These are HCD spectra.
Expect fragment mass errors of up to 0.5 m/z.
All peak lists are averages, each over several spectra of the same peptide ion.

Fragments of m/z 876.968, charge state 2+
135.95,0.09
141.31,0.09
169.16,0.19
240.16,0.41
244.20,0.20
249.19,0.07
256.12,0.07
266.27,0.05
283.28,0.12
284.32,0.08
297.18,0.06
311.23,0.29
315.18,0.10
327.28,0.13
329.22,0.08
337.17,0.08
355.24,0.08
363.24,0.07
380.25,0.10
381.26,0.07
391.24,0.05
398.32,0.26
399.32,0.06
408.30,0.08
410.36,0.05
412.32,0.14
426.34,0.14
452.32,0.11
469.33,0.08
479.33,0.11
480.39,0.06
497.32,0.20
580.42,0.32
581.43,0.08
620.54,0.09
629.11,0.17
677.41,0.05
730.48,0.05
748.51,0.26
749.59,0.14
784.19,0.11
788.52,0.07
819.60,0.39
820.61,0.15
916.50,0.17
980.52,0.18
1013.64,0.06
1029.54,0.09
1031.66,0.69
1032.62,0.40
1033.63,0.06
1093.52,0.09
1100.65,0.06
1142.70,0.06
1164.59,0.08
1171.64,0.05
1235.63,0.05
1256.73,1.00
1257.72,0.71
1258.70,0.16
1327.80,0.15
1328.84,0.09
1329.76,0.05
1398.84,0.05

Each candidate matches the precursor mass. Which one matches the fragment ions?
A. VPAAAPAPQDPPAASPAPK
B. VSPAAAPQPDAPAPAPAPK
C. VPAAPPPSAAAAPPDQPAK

B, sequence VSPAAAPQPDAPAPAPAPK. Per candidate, the matched b and y ions number 4 for A, 17 for B and 2 for C.

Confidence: 0.99
Fragment ions: y2 +PK at 244.20 | y3 +A at 315.18 | y4 +P at 412.32 | y6 +PA at 580.42 | y8 +PA at 748.51 | y9 +A at 819.60 | y9++ at 410.36 | y11 +PD at 1031.66 | y13 +PQ at 1256.73 | y13++ at 629.11 | y14 +A at 1327.80 | y15 +A at 1398.84 | y17++ +PA at 784.19 | b4 at 355.24 | b5 +A at 426.34 | b6 +A at 497.32 | y3-H2O at 297.18 | y8-H2O at 730.48 | y11-H2O at 1013.64 | y12-NH3 at 1142.70 | b2-H2O at 169.16 | b3-H2O at 266.27 | b4-H2O at 337.17 | b5-H2O at 408.30 | b6-H2O at 479.33 | b10-H2O at 916.50 | a3 at 256.12 | a4 at 327.28 | a5 at 398.32 | a6 at 469.33 | y6 13C at 581.43 | y8 13C at 749.59 | y9 13C at 820.61 | y11 13C at 1032.62 | y13 13C at 1257.72 | y14 13C at 1328.84